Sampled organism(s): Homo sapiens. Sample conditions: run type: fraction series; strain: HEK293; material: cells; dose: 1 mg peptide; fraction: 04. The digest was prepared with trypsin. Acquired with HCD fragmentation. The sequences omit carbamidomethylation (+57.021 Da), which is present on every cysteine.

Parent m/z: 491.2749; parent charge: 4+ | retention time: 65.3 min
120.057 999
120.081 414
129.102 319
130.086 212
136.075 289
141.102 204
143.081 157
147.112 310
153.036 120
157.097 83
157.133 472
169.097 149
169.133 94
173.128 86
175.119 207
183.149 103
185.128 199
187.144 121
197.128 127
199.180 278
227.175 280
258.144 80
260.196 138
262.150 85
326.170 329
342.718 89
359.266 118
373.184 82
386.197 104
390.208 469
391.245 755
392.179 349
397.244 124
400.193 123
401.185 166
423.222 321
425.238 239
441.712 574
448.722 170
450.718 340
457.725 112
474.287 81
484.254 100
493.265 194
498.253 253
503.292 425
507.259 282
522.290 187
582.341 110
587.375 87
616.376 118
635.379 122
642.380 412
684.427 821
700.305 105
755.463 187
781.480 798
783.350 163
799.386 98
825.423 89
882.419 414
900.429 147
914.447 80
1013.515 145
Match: VPGHHN[Deamidated]GVTIPAPPLDVLK
ID confidence: 99%
Modified residues: deamidation on N6; Monoisotopic mass: 1961.0734 Da; Explained intensity: 49%; Cleavages seen: 11 of 18; From protein: Bromodomain-containing protein 1 (BRD1, O95696); Residues: 955-973
Assigned peaks:
120.057 999 none
120.081 414 none
129.102 319 y1-H2O
130.086 212 y1-NH3
136.075 289 none
141.102 204 none
143.081 157 none
147.112 310 y1
153.036 120 none
157.097 83 none
157.133 472 none
169.097 149 none
169.133 94 a2
173.128 86 none
175.119 207 none
183.149 103 none
185.128 199 none
187.144 121 none
197.128 127 b2
199.180 278 none
227.175 280 none
258.144 80 int(GVT)
260.196 138 y2
262.150 85 none
326.170 329 int(PLD)
342.718 89 y6++
359.266 118 y3
373.184 82 none
386.197 104 none
390.208 469 none
391.245 755 y7++
392.179 349 none
397.244 124 none
400.193 123 b8++
401.185 166 none
423.222 321 int(PPLD)
425.238 239 int(PLDV)
441.712 574 b9-H2O++
448.722 170 none
450.718 340 b9++
457.725 112 none
474.287 81 y4
484.254 100 none
493.265 194 none
498.253 253 b10-H2O++
503.292 425 none
507.259 282 b10++
522.290 187 int(PPLDV)
582.341 110 none
587.375 87 y5
616.376 118 none
635.379 122 int(PPLDVL)
642.380 412 none
684.427 821 y6
700.305 105 none
755.463 187 none
781.480 798 y7
783.350 163 none
799.386 98 b8
825.423 89 none
882.419 414 b9-H2O
900.429 147 b9
914.447 80 none
1013.515 145 b10